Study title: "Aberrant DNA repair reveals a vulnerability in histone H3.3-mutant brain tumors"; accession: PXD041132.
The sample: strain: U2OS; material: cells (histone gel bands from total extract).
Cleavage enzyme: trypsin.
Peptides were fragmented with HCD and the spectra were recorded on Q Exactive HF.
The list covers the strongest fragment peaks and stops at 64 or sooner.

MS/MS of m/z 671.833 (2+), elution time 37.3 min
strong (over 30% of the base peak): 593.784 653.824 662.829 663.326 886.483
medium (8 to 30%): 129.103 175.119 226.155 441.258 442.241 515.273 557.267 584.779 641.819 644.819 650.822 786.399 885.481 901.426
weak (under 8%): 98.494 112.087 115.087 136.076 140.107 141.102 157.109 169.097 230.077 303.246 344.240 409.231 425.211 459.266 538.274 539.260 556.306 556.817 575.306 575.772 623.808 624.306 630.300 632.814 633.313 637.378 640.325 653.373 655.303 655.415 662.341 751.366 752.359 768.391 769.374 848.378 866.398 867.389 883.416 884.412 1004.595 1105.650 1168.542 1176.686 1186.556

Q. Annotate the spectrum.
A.
m/z 175.12: y1 +R
m/z 515.27: y4 +GPW
m/z 786.40: y6 +DR
m/z 901.43: y7 +D
m/z 1186.56: y10 +GLD
m/z 593.78: y10(2+)
m/z 442.24: b4
m/z 557.27: b5 +D
m/z 1168.54: b10
m/z 584.78: b10(2+)
m/z 157.11: y1-H2O
m/z 768.39: y6-H2O
m/z 769.37: y6-NH3
m/z 883.42: y7-H2O
m/z 425.21: b4-NH3
m/z 539.26: b5-H2O
m/z 575.77: b10-H2O(2+)
m/z 662.83: precursor-H2O(2+)
m/z 663.33: precursor-NH3(2+)
m/z 112.09: immonium R-NH3

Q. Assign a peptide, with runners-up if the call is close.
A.
  RGLDDDRGPWR [confident, 98%]

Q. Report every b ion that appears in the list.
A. b4, b5 and b10.